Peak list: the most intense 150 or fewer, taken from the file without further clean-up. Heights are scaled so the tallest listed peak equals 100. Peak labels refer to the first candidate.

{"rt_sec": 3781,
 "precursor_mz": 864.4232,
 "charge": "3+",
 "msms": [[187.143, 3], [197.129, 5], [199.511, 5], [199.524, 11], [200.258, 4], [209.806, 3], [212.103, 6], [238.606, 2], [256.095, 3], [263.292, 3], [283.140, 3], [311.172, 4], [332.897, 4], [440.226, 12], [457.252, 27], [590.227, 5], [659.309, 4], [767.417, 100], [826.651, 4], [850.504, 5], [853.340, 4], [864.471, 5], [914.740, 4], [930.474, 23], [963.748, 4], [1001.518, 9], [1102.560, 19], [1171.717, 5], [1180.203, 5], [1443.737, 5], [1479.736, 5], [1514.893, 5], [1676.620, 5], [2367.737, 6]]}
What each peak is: internal PV (197.129); internal PN (212.103); internal PGQ (283.140); internal PNV (311.172); y4-NH3 (440.226); y4 (457.252); y7 (767.417); b8 (853.340); y8 (930.474); y9 (1001.518); y10 (1102.560); y15 (1443.737)
Top hit: GFTDEMATPVVGGGGLTAYPNVPGQR, probable
Mods: none
Molecular formula: C113H175N31O37S
Intensity explained: 69%
Measured neutral mass: 2590.248 Da

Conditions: The material is from Schistosoma mansoni. Recorded for this sample: material: esophageal fragment; time: adult, 45 days after mouse infection. Digestion was done with trypsin.